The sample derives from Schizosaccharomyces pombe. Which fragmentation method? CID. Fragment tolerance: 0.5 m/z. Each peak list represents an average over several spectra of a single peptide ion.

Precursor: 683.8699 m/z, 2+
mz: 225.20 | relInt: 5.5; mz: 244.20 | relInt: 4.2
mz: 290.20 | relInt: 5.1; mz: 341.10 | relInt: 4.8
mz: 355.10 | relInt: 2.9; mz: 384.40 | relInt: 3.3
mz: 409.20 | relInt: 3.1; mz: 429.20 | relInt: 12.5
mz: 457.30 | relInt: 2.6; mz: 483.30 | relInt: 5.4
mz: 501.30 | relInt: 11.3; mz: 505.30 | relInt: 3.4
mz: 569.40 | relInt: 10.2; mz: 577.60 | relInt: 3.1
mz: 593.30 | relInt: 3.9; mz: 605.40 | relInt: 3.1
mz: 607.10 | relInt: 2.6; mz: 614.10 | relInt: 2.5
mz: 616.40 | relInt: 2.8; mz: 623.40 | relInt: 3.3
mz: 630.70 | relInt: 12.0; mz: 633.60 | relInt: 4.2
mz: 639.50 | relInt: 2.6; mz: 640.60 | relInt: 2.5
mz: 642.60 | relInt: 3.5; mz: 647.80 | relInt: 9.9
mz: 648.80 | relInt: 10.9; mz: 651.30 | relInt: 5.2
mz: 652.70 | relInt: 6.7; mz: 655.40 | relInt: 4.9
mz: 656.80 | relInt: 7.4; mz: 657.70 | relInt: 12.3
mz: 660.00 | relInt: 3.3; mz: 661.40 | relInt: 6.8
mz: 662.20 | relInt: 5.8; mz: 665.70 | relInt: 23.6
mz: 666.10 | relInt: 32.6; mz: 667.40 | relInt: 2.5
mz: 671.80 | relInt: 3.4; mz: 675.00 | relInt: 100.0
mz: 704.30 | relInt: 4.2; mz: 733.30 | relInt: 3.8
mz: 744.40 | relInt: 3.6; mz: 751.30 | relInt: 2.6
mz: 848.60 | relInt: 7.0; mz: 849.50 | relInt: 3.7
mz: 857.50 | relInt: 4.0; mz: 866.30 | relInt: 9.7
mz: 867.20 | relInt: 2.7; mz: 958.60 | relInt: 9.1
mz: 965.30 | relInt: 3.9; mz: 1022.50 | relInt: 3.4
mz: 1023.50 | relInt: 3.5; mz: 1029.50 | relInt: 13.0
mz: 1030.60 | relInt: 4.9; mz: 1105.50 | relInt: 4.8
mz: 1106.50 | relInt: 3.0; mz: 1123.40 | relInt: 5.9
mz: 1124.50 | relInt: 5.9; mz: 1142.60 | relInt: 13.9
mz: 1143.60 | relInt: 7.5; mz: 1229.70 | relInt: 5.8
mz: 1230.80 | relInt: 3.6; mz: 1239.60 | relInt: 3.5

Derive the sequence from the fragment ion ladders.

Precursor (2+) at m/z 683.8699: neutral mass 1365.725 Da.

Take water plus a proton (19.018) as the start and read the y series from the C-terminus:
y2 244.20: +225.18 = perhaps K/Q + P (order unknown)
y? 501.30: +257.10 = perhaps A + W, or E + K/Q, or R + T (order unknown)
y? 616.40: +115.10 = D
y? 744.40: +128.00 = K/Q
y? 857.50: +113.10 = L/I
y? 958.60: +101.10 = T
y? 1029.50: +70.90 = A
y? 1142.60: +113.10 = L/I
y? 1229.70: +87.10 = S
Remainder from the last y ion to MH+: 137.03 = H

b-ion ladder, read starting at the N-terminus, from a single proton (1.007):
b2 225.20: +224.19 = perhaps H + S (order unknown)
b4 409.20: +184.00 = perhaps A + L/I, or P + S (order unknown)
b6 623.40: +214.20 = perhaps D + V, or L/I + T (order unknown)
b7 751.30: +127.90 = K/Q
b8 866.30: +115.00 = D
b? 1022.50: +156.20 = perhaps R, or G + V (order unknown)
From the end of the b ladder to the whole peptide (MH+, less water): 326.22 = maybe Y + Y

Across the two ladders, b 1022.50 to the complement of y 244.20: 101.04 = T

Putting the steps together: HSLATL(K/Q)D{156.20}T{225.18}. This is not a full sequence. Each L may be isoleucine.

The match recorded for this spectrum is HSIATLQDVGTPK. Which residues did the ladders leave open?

The gap of 156.20 is VG, calculated 156.090.
The gap of 225.18 is PK, calculated 225.148.
Whole peptide: calculated 1365.725 Da, measured 1365.725.

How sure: 99%
Ion assignments:
ion	m/z
b2	225.20
y2	244.20
b4	409.20
y8++	429.20
y5	501.30
b6-H2O	605.40
y6	616.40
b6	623.40
precursor-H2O++	675.00
b7-H2O	733.30
y7	744.40
b7	751.30
y8	857.50
b8	866.30
b8 iso1	867.20
y9	958.60
b10	1022.50
y10	1029.50
y10 iso1	1030.60
b11-H2O	1105.50
y11	1142.60
y11 iso1	1143.60
y12	1229.70
y12 iso1	1230.80